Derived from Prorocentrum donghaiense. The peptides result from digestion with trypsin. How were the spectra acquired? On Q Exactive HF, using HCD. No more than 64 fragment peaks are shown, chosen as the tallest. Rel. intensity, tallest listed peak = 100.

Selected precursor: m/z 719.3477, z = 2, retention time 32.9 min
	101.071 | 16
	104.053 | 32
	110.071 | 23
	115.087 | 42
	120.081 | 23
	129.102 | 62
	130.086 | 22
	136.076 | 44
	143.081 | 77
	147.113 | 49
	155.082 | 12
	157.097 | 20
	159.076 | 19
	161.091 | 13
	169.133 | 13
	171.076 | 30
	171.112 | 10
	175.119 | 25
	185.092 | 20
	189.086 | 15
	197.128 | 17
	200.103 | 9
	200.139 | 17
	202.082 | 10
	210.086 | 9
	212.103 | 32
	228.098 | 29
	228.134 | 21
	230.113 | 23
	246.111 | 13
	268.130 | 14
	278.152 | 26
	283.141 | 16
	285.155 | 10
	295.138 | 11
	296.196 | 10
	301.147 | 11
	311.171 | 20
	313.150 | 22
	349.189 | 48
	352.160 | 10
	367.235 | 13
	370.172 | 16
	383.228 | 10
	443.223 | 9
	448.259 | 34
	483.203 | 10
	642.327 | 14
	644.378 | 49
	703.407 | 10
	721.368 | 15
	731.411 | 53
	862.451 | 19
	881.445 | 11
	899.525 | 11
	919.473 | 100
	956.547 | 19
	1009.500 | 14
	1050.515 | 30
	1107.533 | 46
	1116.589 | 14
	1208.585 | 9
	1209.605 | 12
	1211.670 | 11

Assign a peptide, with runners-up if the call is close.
{"AASTGMGMSPVVAMK": 0.99}

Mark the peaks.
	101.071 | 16 [?]
	104.053 | 32 [imm(M)]
	110.071 | 23 [?]
	115.087 | 42 [a2]
	120.081 | 23 [?]
	129.102 | 62 [y1-H2O]
	130.086 | 22 [y1-NH3]
	136.076 | 44 [?]
	143.081 | 77 [b2]
	147.113 | 49 [y1]
	155.082 | 12 [?]
	157.097 | 20 [int(SP-CO)]
	159.076 | 19 [int(AS)]
	161.091 | 13 [int(ST-CO)]
	169.133 | 13 [int(PV-CO)]
	171.076 | 30 [int(ST-H2O)]
	171.112 | 10 [int(VA)]
	175.119 | 25 [?]
	185.092 | 20 [int(SP)]
	189.086 | 15 [int(ST)]
	197.128 | 17 [int(PV)]
	200.103 | 9 [?]
	200.139 | 17 [?]
	202.082 | 10 [?]
	210.086 | 9 [?]
	212.103 | 32 [b3-H2O]
	228.098 | 29 [?]
	228.134 | 21 [?]
	230.113 | 23 [b3]
	246.111 | 13 [?]
	268.130 | 14 [?]
	278.152 | 26 [y2]
	283.141 | 16 [?]
	285.155 | 10 [?]
	295.138 | 11 [?]
	296.196 | 10 [int(PVV)]
	301.147 | 11 [?]
	311.171 | 20 [?]
	313.150 | 22 [b4-H2O]
	349.189 | 48 [y3]
	352.160 | 10 [?]
	367.235 | 13 [int(PVVA)]
	370.172 | 16 [b5-H2O]
	383.228 | 10 [int(SPVV)]
	443.223 | 9 [?]
	448.259 | 34 [y4]
	483.203 | 10 [?]
	642.327 | 14 [?]
	644.378 | 49 [y6]
	703.407 | 10 [?]
	721.368 | 15 [?]
	731.411 | 53 [y7]
	862.451 | 19 [y8]
	881.445 | 11 [?]
	899.525 | 11 [?]
	919.473 | 100 [y9]
	956.547 | 19 [?]
	1009.500 | 14 [?]
	1050.515 | 30 [y10]
	1107.533 | 46 [y11]
	1116.589 | 14 [?]
	1208.585 | 9 [y12]
	1209.605 | 12 [?]
	1211.670 | 11 [?]

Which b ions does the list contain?
b2 and b3.